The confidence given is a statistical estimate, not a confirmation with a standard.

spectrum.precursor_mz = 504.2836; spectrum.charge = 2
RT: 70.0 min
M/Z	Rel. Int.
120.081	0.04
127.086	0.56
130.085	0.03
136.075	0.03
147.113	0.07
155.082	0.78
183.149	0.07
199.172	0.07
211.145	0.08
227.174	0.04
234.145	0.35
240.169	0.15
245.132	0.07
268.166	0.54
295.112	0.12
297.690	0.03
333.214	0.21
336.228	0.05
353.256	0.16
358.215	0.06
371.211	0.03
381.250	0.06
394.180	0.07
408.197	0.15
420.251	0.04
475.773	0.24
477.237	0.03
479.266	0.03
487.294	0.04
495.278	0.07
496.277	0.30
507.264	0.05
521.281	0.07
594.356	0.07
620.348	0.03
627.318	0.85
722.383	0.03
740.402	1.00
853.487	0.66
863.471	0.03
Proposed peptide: GPLIMYVSK (99%)
Elemental formula: C47H78N10O12S | Precursor mass error: +0.5 ppm | Matched intensity: 93% | Bonds covered: 8 of 8 | Order taken from the database: none
Ions assigned:
740.402: y6
627.318: y5
155.082: b2
853.487: y7
127.086: a2
268.166: b3
234.145: y2
496.277: y4
475.773: y8^2+
333.214: y3
353.256: a4
408.197: IMY internal
240.169: a3
295.112: MY internal
211.145: PL internal
183.149: PL-28 internal
147.113: y1
394.180: MYV internal
495.278: precursor-18^2+
245.132: IM internal
521.281: LIMY internal
358.215: LIM internal
381.250: b4
507.264: IMYV internal
227.174: LI internal
136.075: imm(Y)
130.085: y1-17

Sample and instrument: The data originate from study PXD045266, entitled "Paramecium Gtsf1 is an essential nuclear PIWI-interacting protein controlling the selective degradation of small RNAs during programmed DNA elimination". The sample comes from Paramecium triaurelia. The sample: strain: 51; material: whole cells; time: about 1.5 h before onset of autogamy; extract: anti-FLAG immunoprecipitation. Peptides were generated by digestion with trypsin. The instrument in this experiment was LTQ Orbitrap Elite.